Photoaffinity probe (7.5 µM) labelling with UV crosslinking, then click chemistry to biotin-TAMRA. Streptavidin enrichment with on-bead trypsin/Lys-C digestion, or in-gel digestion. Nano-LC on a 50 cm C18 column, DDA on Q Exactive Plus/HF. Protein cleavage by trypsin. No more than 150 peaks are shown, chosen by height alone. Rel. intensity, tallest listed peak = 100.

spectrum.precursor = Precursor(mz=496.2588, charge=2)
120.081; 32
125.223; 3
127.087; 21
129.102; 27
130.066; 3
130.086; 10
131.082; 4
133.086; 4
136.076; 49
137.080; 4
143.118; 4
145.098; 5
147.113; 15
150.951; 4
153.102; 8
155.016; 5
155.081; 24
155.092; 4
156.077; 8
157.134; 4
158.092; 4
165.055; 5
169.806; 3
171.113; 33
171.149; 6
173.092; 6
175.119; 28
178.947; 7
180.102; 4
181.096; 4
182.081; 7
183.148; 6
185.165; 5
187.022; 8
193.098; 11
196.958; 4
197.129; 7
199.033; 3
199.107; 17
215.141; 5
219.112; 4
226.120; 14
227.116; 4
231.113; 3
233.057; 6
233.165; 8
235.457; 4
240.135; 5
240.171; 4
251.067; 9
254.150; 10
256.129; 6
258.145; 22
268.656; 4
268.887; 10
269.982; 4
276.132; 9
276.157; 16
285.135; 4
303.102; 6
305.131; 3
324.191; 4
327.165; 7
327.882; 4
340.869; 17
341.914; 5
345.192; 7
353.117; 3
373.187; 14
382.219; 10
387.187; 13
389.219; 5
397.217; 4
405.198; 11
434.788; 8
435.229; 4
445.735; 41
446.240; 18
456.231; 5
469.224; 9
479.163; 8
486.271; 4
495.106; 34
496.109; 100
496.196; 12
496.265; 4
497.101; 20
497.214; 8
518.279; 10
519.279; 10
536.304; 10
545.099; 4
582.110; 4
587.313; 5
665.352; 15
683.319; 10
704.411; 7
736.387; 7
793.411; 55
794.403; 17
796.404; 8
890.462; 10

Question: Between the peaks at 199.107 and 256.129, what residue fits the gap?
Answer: Observed difference: 57.022. Matching residue: glycine (G). Residue mass: 57.021.

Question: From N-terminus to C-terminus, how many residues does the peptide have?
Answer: A total of 9 residues.

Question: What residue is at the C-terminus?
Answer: Lysine (K)

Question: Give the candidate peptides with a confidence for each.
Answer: TPGAFIEEK
Probability: 99%

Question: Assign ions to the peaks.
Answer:
y1: 147.113
y2: 276.157
y3: 405.198
y4: 518.279
y5: 665.352
y6: 736.387
y7: 793.411
y8: 890.462
y8²⁺: 445.735
b2: 199.107
b3: 256.129
b4: 327.165
b6: 587.313
y1-H2O: 129.102
y1-NH3: 130.086
y2-H2O: 258.145
y3-H2O: 387.187
b2-H2O: 181.096
a2: 171.113
int PGA: 226.120
int PGAF: 373.187
int GAFI: 389.219
int PGAFI: 486.271
imm. F: 120.081
y8²⁺ iso1: 446.240